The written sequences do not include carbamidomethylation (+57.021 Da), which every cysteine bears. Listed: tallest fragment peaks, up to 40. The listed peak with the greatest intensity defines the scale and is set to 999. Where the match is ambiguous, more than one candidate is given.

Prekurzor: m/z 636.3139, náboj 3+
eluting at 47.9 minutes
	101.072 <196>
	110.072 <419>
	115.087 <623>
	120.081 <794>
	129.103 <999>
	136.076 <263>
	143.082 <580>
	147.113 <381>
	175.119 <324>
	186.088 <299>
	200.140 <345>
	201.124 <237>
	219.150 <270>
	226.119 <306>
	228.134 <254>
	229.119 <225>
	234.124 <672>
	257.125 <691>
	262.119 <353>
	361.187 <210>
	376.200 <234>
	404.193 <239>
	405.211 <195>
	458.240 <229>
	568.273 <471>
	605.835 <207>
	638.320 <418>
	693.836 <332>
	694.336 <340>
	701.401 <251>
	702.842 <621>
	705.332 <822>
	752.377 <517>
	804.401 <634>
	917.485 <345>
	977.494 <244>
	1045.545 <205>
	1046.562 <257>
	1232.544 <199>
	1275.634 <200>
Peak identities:
- y1-H2O+, 129.103
- y6+, 705.332
- imm(F), 120.081
- b3+, 257.125
- internal-NF-CO, 234.124
- y7+, 804.401
- a2+, 115.087
- y12++, 702.842
- b2+, 143.082
- y13++, 752.377
- y5+, 568.273
- imm(H), 110.072
- y11++, 638.320
- y1+, 147.113
- internal-NF, 262.119
- y8+, 917.485
- y12-H2O++ isotope, 694.336
- y12-H2O++, 693.836
- internal-AN, 186.088
- imm(Y), 136.076
- b4+, 404.193
- internal-VE-CO, 201.124
- a4+, 376.200
- internal-VE, 229.119
- internal-NFV, 361.187
- y9+, 1045.545
- y11+, 1275.634
- imm(Q), 101.072
- y4+, 405.211
Matches:
* AANFVETEQIVHYNGSK (0.99)
Theoretical neutral mass: 1905.9221 Da | Mass error: -1.2 ppm | Protein match: Phosphatidylinositol-3-phosphatase SAC1 (SACM1L, Q9NTJ5) | Protein positions: 234-250 | Organism: Homo sapiens | Precursor neutral mass: 1905.920 Da | Residues the ladder does not order: T7-E8, N14-S16

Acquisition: Sample: Homo sapiens. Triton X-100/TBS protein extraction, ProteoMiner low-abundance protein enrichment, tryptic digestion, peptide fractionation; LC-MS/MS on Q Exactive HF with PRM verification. Experimental condition: material: kidney tissue; method: LC-MS/MS, Q Exactive HF. Peptide fragmentation: HCD.